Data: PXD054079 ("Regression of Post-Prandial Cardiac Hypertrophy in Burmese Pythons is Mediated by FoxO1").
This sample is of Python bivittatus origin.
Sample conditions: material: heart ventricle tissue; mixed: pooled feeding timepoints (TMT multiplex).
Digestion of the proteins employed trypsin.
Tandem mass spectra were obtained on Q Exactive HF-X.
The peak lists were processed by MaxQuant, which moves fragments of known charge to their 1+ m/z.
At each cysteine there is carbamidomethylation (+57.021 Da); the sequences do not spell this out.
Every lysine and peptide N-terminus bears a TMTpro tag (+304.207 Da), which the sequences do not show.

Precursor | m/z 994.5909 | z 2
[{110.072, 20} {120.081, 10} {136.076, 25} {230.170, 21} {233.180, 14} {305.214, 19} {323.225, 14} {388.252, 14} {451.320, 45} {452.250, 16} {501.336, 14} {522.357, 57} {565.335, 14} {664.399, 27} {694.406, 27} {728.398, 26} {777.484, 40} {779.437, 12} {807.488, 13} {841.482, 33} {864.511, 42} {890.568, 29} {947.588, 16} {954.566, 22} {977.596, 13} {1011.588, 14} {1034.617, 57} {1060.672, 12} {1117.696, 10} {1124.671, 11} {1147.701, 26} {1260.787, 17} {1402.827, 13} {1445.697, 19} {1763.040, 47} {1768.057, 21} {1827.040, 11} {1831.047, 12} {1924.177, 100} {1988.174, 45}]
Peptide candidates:
* M(+15.99)LYLIGLGLGDAK - confident, 99%
PTMs: oxidation on M1
Monoisotopic mass: 1987.1673 Da
Precursor error: -0.0 ppm
Matched intensity: 68%
Bond coverage: 11 of 12
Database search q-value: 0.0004
Protein's organism: Python bivittatus
Residues whose order the peaks leave open: G10-D11
Peak assignments:
[{110.072, 20}[?] {120.081, 10}[?] {136.076, 25}[Imm-Y] {230.170, 21}[?] {233.180, 14}[?] {305.214, 19}[tag ion] {323.225, 14}[?] {388.252, 14}[?] {451.320, 45}[y1] {452.250, 16}[b1] {501.336, 14}[b2-CH4SO] {522.357, 57}[y2] {565.335, 14}[b2] {664.399, 27}[b3-CH4SO] {694.406, 27}[y4] {728.398, 26}[b3] {777.484, 40}[b4-CH4SO] {779.437, 12}[?] {807.488, 13}[y5] {841.482, 33}[b4] {864.511, 42}[y6] {890.568, 29}[b5-CH4SO] {947.588, 16}[b6-CH4SO] {954.566, 22}[b5] {977.596, 13}[y7] {1011.588, 14}[b6] {1034.617, 57}[y8] {1060.672, 12}[b7-CH4SO] {1117.696, 10}[b8-CH4SO] {1124.671, 11}[b7] {1147.701, 26}[y9] {1260.787, 17}[y10] {1402.827, 13}[b11-CH4SO] {1445.697, 19}[?] {1763.040, 47}[?] {1768.057, 21}[?] {1827.040, 11}[?] {1831.047, 12}[?] {1924.177, 100}[?] {1988.174, 45}[parent]]